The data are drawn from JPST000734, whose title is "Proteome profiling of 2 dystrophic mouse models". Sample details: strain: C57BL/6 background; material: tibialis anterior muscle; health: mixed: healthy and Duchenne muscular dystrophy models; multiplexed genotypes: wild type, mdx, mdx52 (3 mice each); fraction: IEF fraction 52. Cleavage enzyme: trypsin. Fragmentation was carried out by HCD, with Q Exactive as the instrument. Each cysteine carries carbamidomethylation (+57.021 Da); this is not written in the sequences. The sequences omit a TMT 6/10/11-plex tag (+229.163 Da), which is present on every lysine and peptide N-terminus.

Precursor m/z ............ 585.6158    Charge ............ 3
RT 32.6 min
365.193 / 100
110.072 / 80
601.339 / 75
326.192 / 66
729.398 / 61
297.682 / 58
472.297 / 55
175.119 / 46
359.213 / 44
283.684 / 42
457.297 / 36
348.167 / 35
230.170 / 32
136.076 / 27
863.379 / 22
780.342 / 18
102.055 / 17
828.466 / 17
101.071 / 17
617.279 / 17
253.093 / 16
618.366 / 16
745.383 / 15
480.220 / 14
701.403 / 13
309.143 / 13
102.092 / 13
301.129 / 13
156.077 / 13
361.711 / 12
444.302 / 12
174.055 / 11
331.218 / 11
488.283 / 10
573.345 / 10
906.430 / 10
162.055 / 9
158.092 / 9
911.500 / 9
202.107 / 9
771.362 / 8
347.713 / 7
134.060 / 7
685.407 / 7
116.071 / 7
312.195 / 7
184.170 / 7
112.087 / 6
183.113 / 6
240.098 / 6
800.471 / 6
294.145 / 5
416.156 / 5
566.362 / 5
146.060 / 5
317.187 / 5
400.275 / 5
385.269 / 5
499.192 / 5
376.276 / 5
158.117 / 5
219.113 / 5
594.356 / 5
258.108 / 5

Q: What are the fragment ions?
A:
mz,ion
365.193,y2
110.072,immonium H
601.339,b3
729.398,b4
472.297,b2
175.119,y1
359.213,b1
348.167,y2-17
230.170,intact tag
136.076,immonium Y
863.379,y6-64
780.342,y5
102.055,immonium E
828.466,b5
101.071,immonium Q
617.279,y4
253.093,internal HD
480.220,y3
701.403,a4
309.143,y4^2
301.129,internal YH
444.302,a2
331.218,a1
573.345,a3
158.092,y1-17
911.500,b6-64
112.087,immonium R-17
240.098,internal EQ-18
800.471,a5
416.156,internal YHD
258.108,internal EQ

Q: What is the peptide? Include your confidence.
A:
* EIEQVM(ox)YHDW(kyn)R (0.90)

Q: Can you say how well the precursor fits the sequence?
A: Calc. m/z 585.6172, error -2.3 ppm.

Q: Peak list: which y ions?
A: y1, y2, y3, y4 and y5.

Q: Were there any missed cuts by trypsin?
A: None.